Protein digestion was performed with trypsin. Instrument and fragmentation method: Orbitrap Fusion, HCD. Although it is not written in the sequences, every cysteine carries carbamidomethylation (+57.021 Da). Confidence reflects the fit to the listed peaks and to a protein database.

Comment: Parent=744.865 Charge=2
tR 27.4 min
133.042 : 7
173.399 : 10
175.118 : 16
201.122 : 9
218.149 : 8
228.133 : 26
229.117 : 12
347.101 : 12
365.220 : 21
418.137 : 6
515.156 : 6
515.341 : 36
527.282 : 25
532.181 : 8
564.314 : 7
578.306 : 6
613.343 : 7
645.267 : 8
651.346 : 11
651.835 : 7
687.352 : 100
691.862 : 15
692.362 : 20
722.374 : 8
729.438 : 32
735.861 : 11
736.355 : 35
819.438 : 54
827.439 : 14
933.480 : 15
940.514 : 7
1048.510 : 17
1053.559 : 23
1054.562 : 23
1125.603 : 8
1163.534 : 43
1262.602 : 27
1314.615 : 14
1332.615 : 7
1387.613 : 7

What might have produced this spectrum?
* DACANLDVDALRR | near certain, 99%

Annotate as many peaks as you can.
133.04 (C(cam) immonium), 175.12 (y1), 201.12 (int(LD-CO)), 229.12 (int(LD)), 347.10 (b3), 365.22 (y6++), 418.14 (b4), 515.16 (b5-NH3), 515.34 (y4), 532.18 (b5), 613.34 (y5-NH3), 645.27 (b6), 651.84 (y11++), 687.35 (y12++), 729.44 (y6), 735.86 (precursor-H2O++), 736.36 (precursor-NH3++), 827.44 (y7-NH3), 940.51 (y8-NH3), 1053.56 (y9-H2O), 1054.56 (y9-NH3), 1125.60 (y10-NH3), 1314.62 (b12)
Probable second peptide in the scan: INVDDNPASAQAFK (2+), giving 228.13 (b2), 564.31 (y5), 651.35 (y6), 819.44 (y8), 933.48 (y9), 1048.51 (y10), 1163.53 (y11), 1262.60 (y12)